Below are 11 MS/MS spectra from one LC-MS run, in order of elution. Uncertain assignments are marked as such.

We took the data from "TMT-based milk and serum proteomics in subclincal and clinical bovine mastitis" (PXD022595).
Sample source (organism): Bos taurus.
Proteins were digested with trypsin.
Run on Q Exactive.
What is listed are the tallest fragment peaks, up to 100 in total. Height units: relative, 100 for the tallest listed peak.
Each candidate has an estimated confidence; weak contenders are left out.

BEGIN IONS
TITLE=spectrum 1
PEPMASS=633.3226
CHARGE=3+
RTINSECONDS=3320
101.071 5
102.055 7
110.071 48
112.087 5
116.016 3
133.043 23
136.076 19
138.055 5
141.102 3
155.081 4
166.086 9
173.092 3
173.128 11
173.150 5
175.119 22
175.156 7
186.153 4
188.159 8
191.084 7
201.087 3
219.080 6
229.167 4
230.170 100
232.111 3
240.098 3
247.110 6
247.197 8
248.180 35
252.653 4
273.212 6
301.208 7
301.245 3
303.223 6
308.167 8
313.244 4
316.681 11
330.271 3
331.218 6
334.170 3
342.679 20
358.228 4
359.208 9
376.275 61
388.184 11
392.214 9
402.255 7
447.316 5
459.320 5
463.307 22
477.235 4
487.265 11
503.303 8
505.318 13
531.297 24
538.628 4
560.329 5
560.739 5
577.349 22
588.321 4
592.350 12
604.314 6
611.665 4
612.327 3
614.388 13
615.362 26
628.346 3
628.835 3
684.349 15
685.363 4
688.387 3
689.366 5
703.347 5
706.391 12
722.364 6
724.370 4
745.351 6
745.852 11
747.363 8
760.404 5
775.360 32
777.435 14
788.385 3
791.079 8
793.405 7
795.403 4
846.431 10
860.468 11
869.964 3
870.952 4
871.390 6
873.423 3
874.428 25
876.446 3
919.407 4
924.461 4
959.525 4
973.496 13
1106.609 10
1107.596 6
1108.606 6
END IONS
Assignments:
- y1, 376.275
- y2, 463.307
- y3, 577.349
- y4, 706.391
- y5, 777.435
- y6, 924.461
- b1, 359.208
- b2, 487.265
- b4, 775.360
- b5, 874.428
- b6, 973.496
- y3-NH3, 560.329
- y4-H2O, 688.387
- y4-NH3, 689.366
- y5-NH3, 760.404
- y6-CH4SO, 860.468
- a1, 331.218
- a4, 747.363
- a5, 846.431
- Imm-Q, 101.071
- Imm-E, 102.055
- Imm-C(cam), 133.043
- intact tag, 230.170
Rank 1: [+229.1629]-EQQC[+57.0215]VVM[+15.9949]AENSK[+229.1629] isolated at M+1 [very high, 99%]

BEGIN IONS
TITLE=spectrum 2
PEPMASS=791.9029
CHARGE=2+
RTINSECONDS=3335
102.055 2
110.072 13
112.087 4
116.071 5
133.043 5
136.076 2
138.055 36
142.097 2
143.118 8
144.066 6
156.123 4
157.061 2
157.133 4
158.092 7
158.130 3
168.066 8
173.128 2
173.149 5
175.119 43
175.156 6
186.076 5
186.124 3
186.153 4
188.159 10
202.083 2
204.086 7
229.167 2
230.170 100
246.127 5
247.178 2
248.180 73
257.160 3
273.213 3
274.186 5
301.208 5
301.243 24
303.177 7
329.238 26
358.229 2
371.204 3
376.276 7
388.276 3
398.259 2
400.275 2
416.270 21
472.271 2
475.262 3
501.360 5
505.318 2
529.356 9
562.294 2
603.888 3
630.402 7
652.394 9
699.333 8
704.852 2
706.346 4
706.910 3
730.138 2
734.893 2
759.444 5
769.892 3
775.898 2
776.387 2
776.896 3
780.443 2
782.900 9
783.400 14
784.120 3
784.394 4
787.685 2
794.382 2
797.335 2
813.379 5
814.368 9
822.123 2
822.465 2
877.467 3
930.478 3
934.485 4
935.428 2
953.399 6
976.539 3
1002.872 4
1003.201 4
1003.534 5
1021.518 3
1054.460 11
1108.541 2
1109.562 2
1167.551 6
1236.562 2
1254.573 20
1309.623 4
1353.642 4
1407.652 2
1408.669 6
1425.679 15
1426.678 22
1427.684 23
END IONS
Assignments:
- y1, 175.119
- y7, 706.346
- y10, 953.399
- y11, 1054.460
- y12, 1167.551
- y13, 1254.573
- b1, 329.238
- b2, 416.270
- b3, 529.356
- b4, 630.402
- b7, 877.467
- y1-NH3, 158.092
- y13-H2O, 1236.562
- b2-H2O, 398.259
- a1, 301.243
- a2, 388.276
- a3, 501.360
- parent-H2O^2, 782.900
- parent-NH3^2, 783.400
- Imm-R-NH3, 112.087
- intact tag, 230.170
Rank 1: [+229.1629]-VSITCSGSSSNVGR [low, 40%]; alternatively [+229.1629]-VSITCSGSSSNGVR [very low, 25%]; alternatively anything else [very low, 35%]
These differ by one swap of neighbours.

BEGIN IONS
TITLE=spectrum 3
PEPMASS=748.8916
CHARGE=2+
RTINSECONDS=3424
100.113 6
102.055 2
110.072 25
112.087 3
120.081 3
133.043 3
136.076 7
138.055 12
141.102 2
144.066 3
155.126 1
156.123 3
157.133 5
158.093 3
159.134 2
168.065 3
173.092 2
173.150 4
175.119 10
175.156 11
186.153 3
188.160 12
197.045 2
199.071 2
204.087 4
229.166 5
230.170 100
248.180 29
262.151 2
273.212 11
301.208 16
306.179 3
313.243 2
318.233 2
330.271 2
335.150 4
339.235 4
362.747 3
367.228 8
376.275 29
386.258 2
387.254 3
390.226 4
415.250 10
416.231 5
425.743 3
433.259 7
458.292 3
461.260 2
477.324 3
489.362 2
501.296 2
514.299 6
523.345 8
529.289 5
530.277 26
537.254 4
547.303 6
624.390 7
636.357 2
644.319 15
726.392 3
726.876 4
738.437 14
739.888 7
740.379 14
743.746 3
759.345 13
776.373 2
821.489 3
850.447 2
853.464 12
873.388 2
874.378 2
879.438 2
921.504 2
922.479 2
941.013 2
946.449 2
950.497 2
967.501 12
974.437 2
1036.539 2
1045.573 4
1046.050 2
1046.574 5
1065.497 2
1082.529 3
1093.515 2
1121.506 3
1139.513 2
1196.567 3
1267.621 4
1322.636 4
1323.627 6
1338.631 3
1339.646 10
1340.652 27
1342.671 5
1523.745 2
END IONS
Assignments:
- y1, 376.275
- y2, 523.345
- y3, 624.390
- y4, 738.437
- y5, 853.464
- y6, 967.501
- y7, 1082.529
- y8, 1196.567
- b1, 301.208
- b2, 415.250
- b3, 530.277
- b4, 644.319
- b5, 759.345
- b6, 873.388
- b7, 974.437
- b8, 1121.506
- y7-NH3, 1065.497
- a1, 273.212
- a2, 387.254
- a7, 946.449
- a8, 1093.515
- parent-H2O^2, 739.888
- parent-NH3^2, 740.379
- Imm-F, 120.081
- intact tag, 230.170
Rank 1: [+229.1629]-ANN[+0.9840]NDNTFK[+229.1629] [high, 95%]

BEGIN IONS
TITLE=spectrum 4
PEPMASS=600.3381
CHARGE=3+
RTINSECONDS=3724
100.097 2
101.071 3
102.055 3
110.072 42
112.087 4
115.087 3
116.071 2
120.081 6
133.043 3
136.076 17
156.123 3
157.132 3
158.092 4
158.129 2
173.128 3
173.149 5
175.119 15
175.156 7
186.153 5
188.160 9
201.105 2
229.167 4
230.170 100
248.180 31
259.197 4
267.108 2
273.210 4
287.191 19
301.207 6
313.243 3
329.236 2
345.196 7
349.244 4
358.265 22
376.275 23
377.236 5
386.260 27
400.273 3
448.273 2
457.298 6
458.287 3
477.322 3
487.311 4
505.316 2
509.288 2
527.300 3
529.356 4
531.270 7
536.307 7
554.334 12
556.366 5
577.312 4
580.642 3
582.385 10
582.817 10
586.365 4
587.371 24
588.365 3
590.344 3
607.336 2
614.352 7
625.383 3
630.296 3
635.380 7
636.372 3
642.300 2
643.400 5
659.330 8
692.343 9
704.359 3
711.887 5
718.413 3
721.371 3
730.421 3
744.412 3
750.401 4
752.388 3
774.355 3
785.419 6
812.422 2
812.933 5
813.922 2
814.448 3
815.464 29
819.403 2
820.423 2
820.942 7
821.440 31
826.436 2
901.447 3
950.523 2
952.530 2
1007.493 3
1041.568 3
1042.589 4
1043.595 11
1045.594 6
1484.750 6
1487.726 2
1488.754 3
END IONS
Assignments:
- y1, 376.275
- y2, 536.307
- y3, 635.380
- y4, 750.401
- y5^2, 554.334
- y8^2, 711.887
- b1, 377.236
- b2, 448.273
- b3, 577.312
- b4, 692.343
- b6^2, 582.817
- y1-H2O, 358.265
- a1, 349.244
- Imm-E, 102.055
- Imm-F, 120.081
- Imm-C(cam), 133.043
- intact tag, 230.170
Rank 1: [+229.1629]-FAEDK[+229.1629]DVC[+57.0215]K[+229.1629] [high, 90%]

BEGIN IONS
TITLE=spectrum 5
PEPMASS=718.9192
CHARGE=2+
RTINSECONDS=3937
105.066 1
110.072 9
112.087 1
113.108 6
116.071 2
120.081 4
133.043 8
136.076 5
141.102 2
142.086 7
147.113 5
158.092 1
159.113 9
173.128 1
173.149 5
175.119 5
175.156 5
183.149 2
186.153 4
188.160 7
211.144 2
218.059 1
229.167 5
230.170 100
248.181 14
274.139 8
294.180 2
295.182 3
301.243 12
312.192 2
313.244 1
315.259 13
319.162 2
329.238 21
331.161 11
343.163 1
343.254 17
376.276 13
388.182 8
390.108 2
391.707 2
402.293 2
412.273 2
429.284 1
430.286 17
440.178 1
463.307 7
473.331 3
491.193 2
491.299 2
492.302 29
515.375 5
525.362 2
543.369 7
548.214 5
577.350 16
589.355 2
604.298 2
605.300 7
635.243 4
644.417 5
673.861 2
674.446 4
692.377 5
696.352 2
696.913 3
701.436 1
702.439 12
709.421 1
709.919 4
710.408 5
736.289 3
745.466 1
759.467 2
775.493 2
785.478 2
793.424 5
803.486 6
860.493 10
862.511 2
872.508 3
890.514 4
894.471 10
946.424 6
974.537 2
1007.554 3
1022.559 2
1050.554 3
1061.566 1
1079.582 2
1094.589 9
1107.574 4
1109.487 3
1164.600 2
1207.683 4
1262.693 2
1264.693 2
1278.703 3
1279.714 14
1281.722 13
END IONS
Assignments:
- y1, 376.276
- y2, 463.307
- y3, 577.350
- y4, 692.377
- y5, 793.424
- y6, 894.471
- y7, 1007.554
- y8, 1094.589
- b1, 343.254
- b2, 430.286
- b3, 543.369
- b4, 644.417
- b5, 745.466
- b6, 860.493
- b7, 974.537
- b8, 1061.566
- b2-H2O, 412.273
- b3-H2O, 525.362
- a1, 315.259
- a2, 402.293
- a3, 515.375
- parent-H2O^2, 709.919
- parent-NH3^2, 710.408
- intact tag, 230.170
Rank 1: [+229.1629]-LSITTDNSK[+229.1629] [moderate, 75%]; alternatively anything else [very low, 25%]

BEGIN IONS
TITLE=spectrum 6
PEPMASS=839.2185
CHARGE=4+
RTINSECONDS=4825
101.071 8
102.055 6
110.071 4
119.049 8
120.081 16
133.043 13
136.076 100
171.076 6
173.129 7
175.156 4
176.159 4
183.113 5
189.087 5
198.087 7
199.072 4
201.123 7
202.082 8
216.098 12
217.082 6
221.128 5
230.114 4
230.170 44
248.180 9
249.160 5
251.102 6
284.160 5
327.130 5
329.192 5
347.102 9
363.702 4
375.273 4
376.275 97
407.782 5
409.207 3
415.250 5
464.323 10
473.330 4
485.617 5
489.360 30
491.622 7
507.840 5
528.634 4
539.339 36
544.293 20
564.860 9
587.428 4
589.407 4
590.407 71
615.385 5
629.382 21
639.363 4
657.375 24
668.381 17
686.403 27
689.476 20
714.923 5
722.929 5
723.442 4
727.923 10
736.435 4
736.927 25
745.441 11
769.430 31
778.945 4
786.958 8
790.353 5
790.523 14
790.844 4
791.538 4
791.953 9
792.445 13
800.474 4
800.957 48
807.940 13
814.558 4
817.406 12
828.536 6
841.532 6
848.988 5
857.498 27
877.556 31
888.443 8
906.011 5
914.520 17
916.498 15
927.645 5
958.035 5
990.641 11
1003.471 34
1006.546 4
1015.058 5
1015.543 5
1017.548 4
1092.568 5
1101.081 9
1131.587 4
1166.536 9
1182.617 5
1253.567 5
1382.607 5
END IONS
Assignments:
- y1, 376.275
- y2, 489.360
- y3, 590.407
- y4, 689.476
- y5, 790.523
- y6, 877.556
- y7, 990.641
- b1, 587.428
- b3, 814.558
- b3^2, 407.782
- b4, 927.645
- b4^2, 464.323
- b5^2, 507.840
- b6^2, 564.860
- b7^2, 629.382
- b8^2, 686.403
- b9^2, 736.927
- b10^2, 800.957
- b11^2, 857.498
- b12^2, 914.520
- b13^2, 958.035
- b14^2, 1015.058
- b16^2, 1101.081
- b17^2, 1182.617
- b9-H2O^2, 727.923
- b10-H2O^2, 791.953
- b10-NH3^2, 792.445
- b11-NH3^2, 848.988
- b12-NH3^2, 906.011
- b14-NH3^2, 1006.546
- b16-NH3^2, 1092.568
- ST-H2O internal, 171.076
- LS-CO internal, 173.129
- LS-H2O internal, 183.113
- ST internal, 189.087
- NT-H2O internal, 198.087
- LS internal, 201.123
- SN internal, 202.082
- NT internal, 216.098
- TQ internal, 230.114
- Imm-Q, 101.071
- Imm-E, 102.055
- Imm-Y, 136.076
- intact tag, 230.170
Rank 1: [+229.1629]-K[+229.1629]QVLSNENTQLNSNN[+0.9840]GYLSTVTIK[+229.1629] [high, 85%]; alternatively [+229.1629]-K[+229.1629]QVLSNENTQLNSN[+0.9840]NGYLSTVTIK[+229.1629] [very low, 10%]
The peaks do not settle the modification site.

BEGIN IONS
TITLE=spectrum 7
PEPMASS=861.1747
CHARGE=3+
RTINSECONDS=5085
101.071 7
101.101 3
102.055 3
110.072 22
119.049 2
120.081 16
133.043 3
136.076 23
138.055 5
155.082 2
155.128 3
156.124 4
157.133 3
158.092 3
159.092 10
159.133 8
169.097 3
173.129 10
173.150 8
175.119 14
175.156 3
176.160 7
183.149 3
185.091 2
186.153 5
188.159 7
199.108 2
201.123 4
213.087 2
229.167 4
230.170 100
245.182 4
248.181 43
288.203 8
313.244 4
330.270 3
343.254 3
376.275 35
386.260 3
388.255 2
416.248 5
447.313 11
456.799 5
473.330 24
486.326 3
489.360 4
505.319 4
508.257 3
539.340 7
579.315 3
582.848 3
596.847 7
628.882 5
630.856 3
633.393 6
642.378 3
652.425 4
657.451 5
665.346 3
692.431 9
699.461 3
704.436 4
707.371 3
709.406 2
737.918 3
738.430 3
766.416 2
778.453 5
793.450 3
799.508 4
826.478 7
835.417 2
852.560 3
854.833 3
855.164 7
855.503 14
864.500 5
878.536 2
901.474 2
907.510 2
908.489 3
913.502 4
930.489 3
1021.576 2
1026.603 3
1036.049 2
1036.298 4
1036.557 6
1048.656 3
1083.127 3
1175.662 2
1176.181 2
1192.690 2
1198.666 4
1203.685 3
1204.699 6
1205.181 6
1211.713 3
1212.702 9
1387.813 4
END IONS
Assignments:
- y1, 175.119
- y2, 288.203
- y7, 826.478
- y8, 913.502
- y9, 1026.603
- y10^2, 692.431
- b2, 486.326
- b8, 1198.666
- b9^2, 778.453
- b11^2, 878.536
- b15^2, 1083.127
- y1-NH3, 158.092
- a1, 101.071
- parent-H2O^3, 855.164
- parent-NH3^3, 855.503
- Imm-E, 102.055
- intact tag, 230.170
Rank 1: QK[+229.1629]VQELQDK[+229.1629]LSPLAQELR [moderate, 75%]; alternatively anything else [very low, 25%]

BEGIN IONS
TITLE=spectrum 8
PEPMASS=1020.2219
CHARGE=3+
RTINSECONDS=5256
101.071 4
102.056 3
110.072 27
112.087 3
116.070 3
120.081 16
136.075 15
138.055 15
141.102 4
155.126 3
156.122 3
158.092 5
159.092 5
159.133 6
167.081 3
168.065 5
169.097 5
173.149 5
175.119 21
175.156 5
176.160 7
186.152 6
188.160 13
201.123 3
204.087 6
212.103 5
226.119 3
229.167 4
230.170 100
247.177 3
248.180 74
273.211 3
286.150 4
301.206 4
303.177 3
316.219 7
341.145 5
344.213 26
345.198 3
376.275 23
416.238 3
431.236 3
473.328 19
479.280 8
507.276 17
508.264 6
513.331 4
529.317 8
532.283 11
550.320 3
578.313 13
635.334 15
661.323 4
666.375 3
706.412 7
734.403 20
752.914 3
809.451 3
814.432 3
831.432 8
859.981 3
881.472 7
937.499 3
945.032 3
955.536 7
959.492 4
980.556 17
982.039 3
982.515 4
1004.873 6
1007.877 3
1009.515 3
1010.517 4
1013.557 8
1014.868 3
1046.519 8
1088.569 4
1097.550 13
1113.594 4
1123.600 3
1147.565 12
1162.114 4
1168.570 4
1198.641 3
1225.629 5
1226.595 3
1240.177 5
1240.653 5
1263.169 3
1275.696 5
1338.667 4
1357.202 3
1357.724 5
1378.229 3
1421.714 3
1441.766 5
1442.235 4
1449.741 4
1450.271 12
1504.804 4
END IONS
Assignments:
- y1, 175.119
- y2, 303.177
- y3, 431.236
- y4, 532.283
- y5, 661.323
- y7, 831.432
- y8, 959.492
- y9, 1046.519
- y10, 1147.565
- y11, 1504.804
- y11^2, 752.914
- y12^2, 809.451
- y13^2, 859.981
- y15^2, 945.032
- y16^2, 980.556
- y19^2, 1162.114
- y21^2, 1240.177
- y22^2, 1275.696
- y23^2, 1357.202
- b1, 344.213
- b2, 507.276
- b3, 578.313
- b4, 635.334
- b5, 734.403
- b6, 881.472
- b7, 982.515
- b8, 1097.550
- b9, 1168.570
- b11, 1338.667
- b14^2, 955.536
- b17^2, 1113.594
- b19^2, 1198.641
- b20^2, 1263.169
- b23^2, 1441.766
- y1-NH3, 158.092
- y2-NH3, 286.150
- b12-H2O, 1421.714
- a1, 316.219
- a2, 479.280
- a3, 550.320
- a5, 706.412
- parent-H2O^3, 1013.557
- Imm-Q, 101.071
- Imm-E, 102.056
- Imm-R-NH3, 112.087
- Imm-F, 120.081
- Imm-Y, 136.075
- intact tag, 230.170
Rank 1: [+229.1629]-NYAGVFTDAGLTLK[+229.1629]TSQGLETQQR isolated at M+2 [very high, 99%]

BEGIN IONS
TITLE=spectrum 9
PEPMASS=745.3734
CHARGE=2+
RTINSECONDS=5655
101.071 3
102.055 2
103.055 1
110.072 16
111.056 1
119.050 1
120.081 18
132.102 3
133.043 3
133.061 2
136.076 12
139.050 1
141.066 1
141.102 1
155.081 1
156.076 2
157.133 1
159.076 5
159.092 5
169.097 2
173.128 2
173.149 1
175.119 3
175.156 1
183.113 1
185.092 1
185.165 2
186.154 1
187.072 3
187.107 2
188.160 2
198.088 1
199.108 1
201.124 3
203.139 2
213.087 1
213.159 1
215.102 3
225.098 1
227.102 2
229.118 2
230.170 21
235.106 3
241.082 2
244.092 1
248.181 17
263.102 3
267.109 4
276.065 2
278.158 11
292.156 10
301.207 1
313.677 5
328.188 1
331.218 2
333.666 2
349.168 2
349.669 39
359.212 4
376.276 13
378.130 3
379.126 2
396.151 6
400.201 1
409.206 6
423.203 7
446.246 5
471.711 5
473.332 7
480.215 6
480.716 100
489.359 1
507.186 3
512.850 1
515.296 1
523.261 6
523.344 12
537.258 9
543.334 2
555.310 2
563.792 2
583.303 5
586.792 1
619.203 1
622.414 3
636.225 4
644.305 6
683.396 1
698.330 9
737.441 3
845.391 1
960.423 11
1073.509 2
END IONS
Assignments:
- y1, 132.102
- y2, 203.139
- b1, 359.212
- b2, 446.246
- b3, 583.303
- b4, 698.330
- b5, 845.391
- b5^2, 423.203
- b6, 960.423
- b6^2, 480.716
- b7, 1073.509
- b7^2, 537.258
- b8^2, 586.792
- b9^2, 644.305
- b6-H2O^2, 471.711
- a1, 331.218
- a3, 555.310
- DA-CO internal, 159.076
- LV-CO internal, 185.165
- DA internal, 187.072
- VD-CO internal, 187.107
- DL-CO internal, 201.124
- LV internal, 213.159
- VD internal, 215.102
- SH internal, 225.098
- DL internal, 229.118
- DF-CO internal, 235.106
- DF internal, 263.102
- DLV internal, 328.188
- DFD internal, 378.130
- Imm-E, 102.055
- Imm-H, 110.072
- Imm-F, 120.081
- intact tag, 230.170
Rank 1: [+229.1629]-ESHDFDLVDAL [very high, 99%]

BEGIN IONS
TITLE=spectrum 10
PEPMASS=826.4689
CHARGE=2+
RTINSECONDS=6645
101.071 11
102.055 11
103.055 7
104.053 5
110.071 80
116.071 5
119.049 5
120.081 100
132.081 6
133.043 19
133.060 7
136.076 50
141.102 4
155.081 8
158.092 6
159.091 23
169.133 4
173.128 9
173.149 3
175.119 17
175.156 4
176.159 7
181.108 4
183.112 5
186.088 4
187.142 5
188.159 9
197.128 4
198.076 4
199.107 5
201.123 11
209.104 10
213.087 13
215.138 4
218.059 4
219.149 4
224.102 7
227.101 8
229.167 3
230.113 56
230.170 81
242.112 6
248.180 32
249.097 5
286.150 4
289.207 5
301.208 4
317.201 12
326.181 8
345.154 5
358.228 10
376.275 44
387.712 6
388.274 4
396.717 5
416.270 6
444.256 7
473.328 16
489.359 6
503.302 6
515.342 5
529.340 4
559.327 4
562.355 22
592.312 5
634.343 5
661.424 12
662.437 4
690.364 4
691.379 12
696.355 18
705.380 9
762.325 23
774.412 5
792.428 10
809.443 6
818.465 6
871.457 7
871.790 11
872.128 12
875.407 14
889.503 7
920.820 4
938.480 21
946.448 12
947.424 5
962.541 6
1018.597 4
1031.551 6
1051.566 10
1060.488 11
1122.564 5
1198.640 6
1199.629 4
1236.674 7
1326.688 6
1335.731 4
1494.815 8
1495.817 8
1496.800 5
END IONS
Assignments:
- y1, 175.119
- y10, 1018.597
- y13, 1335.731
- b1, 317.201
- b2, 416.270
- b3, 503.302
- b4, 634.343
- b5, 705.380
- b6, 818.465
- b7, 889.503
- b10, 1236.674
- y1-NH3, 158.092
- y3-NH3, 286.150
- a1, 289.207
- a2, 388.274
- Imm-M, 104.053
- Imm-F, 120.081
- intact tag, 230.170
Rank 1: [+229.1629]-SVSMALAFLSLGAR [moderate, 70%]; alternatively anything else [very low, 30%]

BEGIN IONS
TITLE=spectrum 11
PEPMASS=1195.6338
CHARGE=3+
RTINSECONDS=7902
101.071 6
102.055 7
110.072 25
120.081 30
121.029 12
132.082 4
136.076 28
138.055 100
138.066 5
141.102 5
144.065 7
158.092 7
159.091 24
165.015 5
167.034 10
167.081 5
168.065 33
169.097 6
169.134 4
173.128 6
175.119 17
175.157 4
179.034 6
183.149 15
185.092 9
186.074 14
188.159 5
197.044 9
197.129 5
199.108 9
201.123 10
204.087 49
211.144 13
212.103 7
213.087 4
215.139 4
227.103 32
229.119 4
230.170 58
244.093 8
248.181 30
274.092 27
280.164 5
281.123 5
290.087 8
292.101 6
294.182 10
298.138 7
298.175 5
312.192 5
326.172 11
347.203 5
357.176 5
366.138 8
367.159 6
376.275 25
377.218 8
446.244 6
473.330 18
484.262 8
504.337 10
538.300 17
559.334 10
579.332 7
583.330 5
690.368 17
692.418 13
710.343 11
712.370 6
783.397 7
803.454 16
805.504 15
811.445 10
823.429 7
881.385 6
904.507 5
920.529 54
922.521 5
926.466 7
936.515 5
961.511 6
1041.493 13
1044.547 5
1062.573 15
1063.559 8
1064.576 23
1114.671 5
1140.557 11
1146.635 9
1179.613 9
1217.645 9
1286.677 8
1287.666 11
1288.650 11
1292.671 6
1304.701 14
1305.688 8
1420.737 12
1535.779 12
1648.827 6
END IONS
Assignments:
- y1, 175.119
- y4, 538.300
- y6, 710.343
- y7, 823.429
- y8, 936.515
- y10, 1064.576
- y11, 1179.613
- y12, 1292.671
- y14, 1420.737
- y15, 1535.779
- y16, 1648.827
- b3, 579.332
- b4, 692.418
- b5, 805.504
- b6, 920.529
- b8, 1146.635
- b9, 1217.645
- b10, 1304.701
- y1-NH3, 158.092
- b10-H2O, 1286.677
- N[+0.9840]GA internal, 244.093
- SPL-H2O internal, 280.164
- PLT-H2O internal, 294.182
- PEA internal, 298.138
- SPL internal, 298.175
- PLT internal, 312.192
- LDP internal, 326.172
- LN[+0.9840]GA internal, 357.176
- Imm-E, 102.055
- Imm-F, 120.081
- Imm-Y, 136.076
- intact tag, 230.170
Rank 1: [+229.1629]-TFTLLDPEASPLTTAFLN[+0.9840]GALDGALLGDYLSR isolated at M+2 [high, 90%]